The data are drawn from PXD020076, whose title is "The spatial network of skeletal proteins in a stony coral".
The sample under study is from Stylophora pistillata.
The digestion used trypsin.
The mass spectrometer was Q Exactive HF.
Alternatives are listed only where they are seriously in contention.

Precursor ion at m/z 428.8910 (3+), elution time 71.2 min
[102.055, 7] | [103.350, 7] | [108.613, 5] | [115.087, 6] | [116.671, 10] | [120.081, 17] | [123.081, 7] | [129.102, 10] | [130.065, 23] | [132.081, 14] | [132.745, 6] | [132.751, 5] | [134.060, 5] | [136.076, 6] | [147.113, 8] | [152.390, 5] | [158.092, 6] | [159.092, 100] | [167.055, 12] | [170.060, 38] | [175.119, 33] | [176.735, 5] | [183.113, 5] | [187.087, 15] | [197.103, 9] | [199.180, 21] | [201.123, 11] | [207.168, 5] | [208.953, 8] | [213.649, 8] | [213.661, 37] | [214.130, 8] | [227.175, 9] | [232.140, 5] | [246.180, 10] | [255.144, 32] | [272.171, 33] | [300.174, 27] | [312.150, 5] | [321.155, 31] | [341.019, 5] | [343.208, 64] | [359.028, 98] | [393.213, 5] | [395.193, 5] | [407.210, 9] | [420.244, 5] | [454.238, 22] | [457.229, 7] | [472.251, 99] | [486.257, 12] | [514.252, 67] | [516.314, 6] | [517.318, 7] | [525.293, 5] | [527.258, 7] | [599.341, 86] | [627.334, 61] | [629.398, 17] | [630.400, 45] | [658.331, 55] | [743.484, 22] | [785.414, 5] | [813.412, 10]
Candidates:
* GRWGGIWEAPR - very high, 99%
PTMs: none | Chemical formula: C59H85N19O14 | Theoretical neutral mass: 1283.6523 Da | Mass error: -0.9 ppm | Matched intensity: 56% | Bond coverage: 8 of 10 | Source protein: Disintegrin and metalloproteinase domain-containing protein 9 (ADAM9, A0A2B4RAW4) | Protein positions: 1077-1087 | Protein's organism: Stylophora pistillata | Precursor neutral mass: 1283.651 Da | Stretches of unproven order: G1-R2, W3-G4
Fragment assignments:
[102.055, 7] (immonium E) | [103.350, 7] (n/a) | [108.613, 5] (n/a) | [115.087, 6] (n/a) | [116.671, 10] (n/a) | [120.081, 17] (n/a) | [123.081, 7] (n/a) | [129.102, 10] (n/a) | [130.065, 23] (n/a) | [132.081, 14] (n/a) | [132.745, 6] (n/a) | [132.751, 5] (n/a) | [134.060, 5] (n/a) | [136.076, 6] (n/a) | [147.113, 8] (n/a) | [152.390, 5] (n/a) | [158.092, 6] (y1-NH3) | [159.092, 100] (immonium W) | [167.055, 12] (n/a) | [170.060, 38] (n/a) | [175.119, 33] (y1) | [176.735, 5] (n/a) | [183.113, 5] (n/a) | [187.087, 15] (n/a) | [197.103, 9] (b2-NH3) | [199.180, 21] (n/a) | [201.123, 11] (n/a) | [207.168, 5] (n/a) | [208.953, 8] (n/a) | [213.649, 8] (n/a) | [213.661, 37] (n/a) | [214.130, 8] (b2) | [227.175, 9] (n/a) | [232.140, 5] (n/a) | [246.180, 10] (n/a) | [255.144, 32] (y2-NH3) | [272.171, 33] (y2) | [300.174, 27] (n/a) | [312.150, 5] (n/a) | [321.155, 31] (y5-NH3++) | [341.019, 5] (n/a) | [343.208, 64] (y3) | [359.028, 98] (n/a) | [393.213, 5] (n/a) | [395.193, 5] (n/a) | [407.210, 9] (b7++) | [420.244, 5] (n/a) | [454.238, 22] (y4-H2O) | [457.229, 7] (b4) | [472.251, 99] (y4) | [486.257, 12] (a5) | [514.252, 67] (b5) | [516.314, 6] (n/a) | [517.318, 7] (n/a) | [525.293, 5] (n/a) | [527.258, 7] (n/a) | [599.341, 86] (a6) | [627.334, 61] (b6) | [629.398, 17] (n/a) | [630.400, 45] (n/a) | [658.331, 55] (y5) | [743.484, 22] (n/a) | [785.414, 5] (a7) | [813.412, 10] (b7)